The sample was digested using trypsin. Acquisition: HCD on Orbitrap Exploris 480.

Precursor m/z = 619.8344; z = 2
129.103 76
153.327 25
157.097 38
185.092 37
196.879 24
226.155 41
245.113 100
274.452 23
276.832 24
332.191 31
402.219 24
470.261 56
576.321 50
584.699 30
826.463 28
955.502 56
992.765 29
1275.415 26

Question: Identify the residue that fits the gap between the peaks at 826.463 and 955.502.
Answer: It works out to 129.039, which fits glutamate (E) (residue mass 129.043).

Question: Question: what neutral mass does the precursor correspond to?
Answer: The expression (m/z − 1.00728) × 2 evaluates to 1237.654 Da.

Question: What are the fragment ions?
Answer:
mz,ion
157.097,a2
185.092,b2
226.155,KP internal
245.113,y2
470.261,y4
576.321,y10++
826.463,y7
955.502,y8

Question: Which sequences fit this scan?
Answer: SPVEEVKPKPE
Match probability: 99%
Next best: none found

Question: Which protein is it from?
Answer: Neurofilament medium polypeptide (Nefm, P08553), residues 610 to 620.